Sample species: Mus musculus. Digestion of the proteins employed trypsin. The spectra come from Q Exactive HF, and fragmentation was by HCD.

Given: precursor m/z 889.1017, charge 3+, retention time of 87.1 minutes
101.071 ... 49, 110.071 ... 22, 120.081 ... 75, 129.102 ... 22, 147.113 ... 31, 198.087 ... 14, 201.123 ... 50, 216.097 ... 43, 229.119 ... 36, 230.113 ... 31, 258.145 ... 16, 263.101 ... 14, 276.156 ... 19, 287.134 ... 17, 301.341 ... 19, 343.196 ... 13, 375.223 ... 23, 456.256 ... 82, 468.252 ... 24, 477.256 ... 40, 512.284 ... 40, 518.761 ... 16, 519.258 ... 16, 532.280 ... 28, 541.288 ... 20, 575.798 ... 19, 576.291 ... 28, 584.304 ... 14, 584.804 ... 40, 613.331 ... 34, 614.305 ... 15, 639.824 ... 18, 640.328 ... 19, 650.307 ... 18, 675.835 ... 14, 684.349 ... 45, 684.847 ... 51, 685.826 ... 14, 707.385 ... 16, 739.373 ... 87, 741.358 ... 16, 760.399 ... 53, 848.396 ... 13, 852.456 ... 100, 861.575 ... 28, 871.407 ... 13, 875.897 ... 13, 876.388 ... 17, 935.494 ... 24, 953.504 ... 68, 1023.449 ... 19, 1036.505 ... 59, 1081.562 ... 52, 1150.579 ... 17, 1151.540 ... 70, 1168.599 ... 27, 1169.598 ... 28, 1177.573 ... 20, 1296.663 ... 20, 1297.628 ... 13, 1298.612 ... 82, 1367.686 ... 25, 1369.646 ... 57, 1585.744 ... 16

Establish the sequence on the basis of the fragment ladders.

The neutral mass of the precursor (m/z 889.1017, 3+) is 2664.283 Da.

y ladder, read from the C-terminal end, beginning with water plus a proton (19.018):
y1 147.113: +128.095 = K
y2 276.156: +129.043 = E
y3 375.223: +99.067 = V
y4 512.284: +137.061 = H
y5 613.331: +101.047 = T
y6 760.399: +147.068 = F
y8 1036.505: +276.106 = tentatively E + F, order unknown
y9 1151.540: +115.035 = D
y10 1298.612: +147.072 = F
y11 1369.646: +71.034 = A
Beyond the last y ion, up to the whole peptide (MH+): 1295.64 = a gap, left open

b fragments, read from the N-terminus, starting with one proton (1.007):
b2 229.119: +228.112 = tentatively D + L/I, or E + V, or M + P, order unknown
b4 456.256: +227.137 = tentatively A + R, or L/I + N, or Q + V, order unknown
b? 739.373: +283.117 = tentatively P + W, order unknown
b? 852.456: +113.083 = L/I
b? 953.504: +101.048 = T
b? 1081.562: +128.058 = Q
b? 1168.599: +87.037 = S
b? 1296.663: +128.064 = Q
b? 1367.686: +71.023 = A

Combined: [228.112][227.137][283.117]LTQSQAFD[276.106]FTHVEK. These steps give only the mass of each gap. Mass does not tell L from I, so L stands for either.

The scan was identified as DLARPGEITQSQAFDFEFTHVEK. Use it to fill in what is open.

The gap of 228.112 is DL, calculated 228.111.
The gap of 227.137 is AR, calculated 227.138.
The gap of 283.117 is PGE, calculated 283.117.
The gap of 276.106 is FE, calculated 276.111.
The whole peptide comes to 2664.282 Da, against 2664.283 measured.

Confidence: 0.99
Peak annotations: 101.071: immonium Q, 110.071: immonium H, 120.081: immonium F, 129.102: y1-H2O, 147.113: y1, 198.087: QS-H2O internal, 201.123: a2, 216.097: QS internal, 229.119: b2, 230.113: TQ internal, 258.145: y2-H2O, 263.101: FD internal, 276.156: y2, 287.134: SQA internal, 343.196: ITQ internal, 375.223: y3, 456.256: b4, 468.252: b9-H2O++, 477.256: b9++, 512.284: y4, 518.761: y8++, 519.258: y8++ 13C, 532.280: b10-H2O++, 541.288: b10++, 575.798: b11-H2O++, 576.291: b11-NH3++, 584.804: b11++, 613.331: y5, 639.824: b12-H2O++, 640.328: b12-NH3++, 675.835: b13-NH3++, 684.349: b13++, 684.847: b13++ 13C, 739.373: b7, 760.399: y6, 848.396: y14-NH3++, 852.456: b8, 935.494: b9-H2O, 953.504: b9, 1036.505: y8, 1081.562: b10, 1150.579: b11-H2O, 1151.540: y9, 1168.599: b11, 1169.598: b11 13C, 1296.663: b12, 1298.612: y10, 1367.686: b13, 1369.646: y11